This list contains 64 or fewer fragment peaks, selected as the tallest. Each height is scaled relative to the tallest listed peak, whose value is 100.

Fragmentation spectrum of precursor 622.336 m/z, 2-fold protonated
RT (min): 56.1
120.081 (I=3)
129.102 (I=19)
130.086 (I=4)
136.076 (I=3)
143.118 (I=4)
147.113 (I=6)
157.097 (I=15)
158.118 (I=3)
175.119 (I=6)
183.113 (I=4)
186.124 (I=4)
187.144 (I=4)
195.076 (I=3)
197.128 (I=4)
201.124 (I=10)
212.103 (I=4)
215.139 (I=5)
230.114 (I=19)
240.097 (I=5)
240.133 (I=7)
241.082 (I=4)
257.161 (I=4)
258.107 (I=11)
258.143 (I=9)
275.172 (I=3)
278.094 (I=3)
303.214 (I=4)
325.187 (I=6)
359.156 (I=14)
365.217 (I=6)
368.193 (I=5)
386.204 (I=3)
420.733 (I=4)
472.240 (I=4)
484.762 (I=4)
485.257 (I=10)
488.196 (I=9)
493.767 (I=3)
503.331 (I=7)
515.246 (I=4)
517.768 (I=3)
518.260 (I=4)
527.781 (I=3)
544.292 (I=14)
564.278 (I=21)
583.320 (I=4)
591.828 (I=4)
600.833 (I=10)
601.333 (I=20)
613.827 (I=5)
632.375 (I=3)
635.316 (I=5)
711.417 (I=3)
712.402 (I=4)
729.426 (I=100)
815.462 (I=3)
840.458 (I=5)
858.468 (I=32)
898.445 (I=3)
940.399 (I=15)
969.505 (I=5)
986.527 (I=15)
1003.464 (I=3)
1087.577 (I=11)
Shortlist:
1) (carb)-LTQEPESIRK | confident, 99%
Calculated monoisotopic mass: 1242.6568 Da | Share of listed intensity explained: 69% | Protein: Clathrin light chain B (CLTB, P09497)
Annotated peaks: 729.426: y6; 858.468: y7; 230.114: internal TQ; 129.102: a1; 986.527: y8; 157.097: b1; 359.156: internal TQE; 544.292: y9++; 258.107: internal QE; 1087.577: y9; 201.124: internal SI; 485.257: y8-NH3++; 258.143: b2; 503.331: y4; 240.133: b2-H2O; 365.217: y6++; 147.113: y1; 969.505: y8-NH3; 840.458: y7-H2O; 613.827: prec-NH3++; 368.193: b3-H2O; 240.097: internal QE-H2O; 583.320: internal PESIR; 484.762: y8-H2O++; 183.113: internal SI-H2O; 712.402: y6-NH3; 212.103: internal TQ-H2O; 420.733: y7-H2O++; 303.214: y2; 515.246: b4; 130.086: y1-NH3; 632.375: y5; 386.204: b3; 493.767: y8++; 711.417: y6-H2O

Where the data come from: This sample is of Homo sapiens origin. Conditions of this sample: run type: fraction series; strain: HEK293; material: cells; dose: 250 µg peptide; fraction: 03. Digestion was done with trypsin. Spectra were acquired by HCD fragmentation.